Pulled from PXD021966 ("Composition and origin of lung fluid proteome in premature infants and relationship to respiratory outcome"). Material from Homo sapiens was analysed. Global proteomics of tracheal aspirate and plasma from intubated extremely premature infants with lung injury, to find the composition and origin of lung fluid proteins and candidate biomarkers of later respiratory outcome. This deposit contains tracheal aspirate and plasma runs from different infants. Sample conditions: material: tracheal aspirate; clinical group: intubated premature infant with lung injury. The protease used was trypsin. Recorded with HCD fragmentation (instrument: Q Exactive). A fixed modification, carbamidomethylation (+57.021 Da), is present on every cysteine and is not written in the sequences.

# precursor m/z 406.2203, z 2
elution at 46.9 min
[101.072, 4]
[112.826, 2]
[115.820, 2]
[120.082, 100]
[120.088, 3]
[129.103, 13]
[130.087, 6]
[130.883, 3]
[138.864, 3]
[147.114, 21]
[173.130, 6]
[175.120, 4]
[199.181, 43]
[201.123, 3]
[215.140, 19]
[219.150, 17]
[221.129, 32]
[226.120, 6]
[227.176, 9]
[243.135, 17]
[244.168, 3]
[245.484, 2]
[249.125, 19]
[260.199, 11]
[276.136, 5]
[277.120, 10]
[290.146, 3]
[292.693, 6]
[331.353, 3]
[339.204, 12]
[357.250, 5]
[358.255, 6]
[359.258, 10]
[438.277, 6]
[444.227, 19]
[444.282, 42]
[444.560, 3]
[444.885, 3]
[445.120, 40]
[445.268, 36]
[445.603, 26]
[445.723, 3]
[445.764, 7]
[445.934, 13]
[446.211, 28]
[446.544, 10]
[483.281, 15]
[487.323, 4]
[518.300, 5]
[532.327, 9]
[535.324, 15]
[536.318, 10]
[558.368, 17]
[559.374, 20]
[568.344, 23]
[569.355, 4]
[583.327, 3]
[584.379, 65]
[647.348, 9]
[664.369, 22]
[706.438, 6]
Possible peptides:
1) FEGLFAK, probability 0.40
2) FEPPPPK, probability 0.20
The evidence is split between these peptides.
Measured neutral mass: 810.426 Da
Assigned peaks for the first candidate:
- y1, 147.114
- y5, 535.324
- y6, 664.369
- b2, 277.120
- y1-H2O, 129.103
- y1-NH3, 130.087
- y2-NH3, 201.123
- y5-NH3, 518.300
- y6-NH3, 647.348
- a2, 249.125
- immonium F, 120.082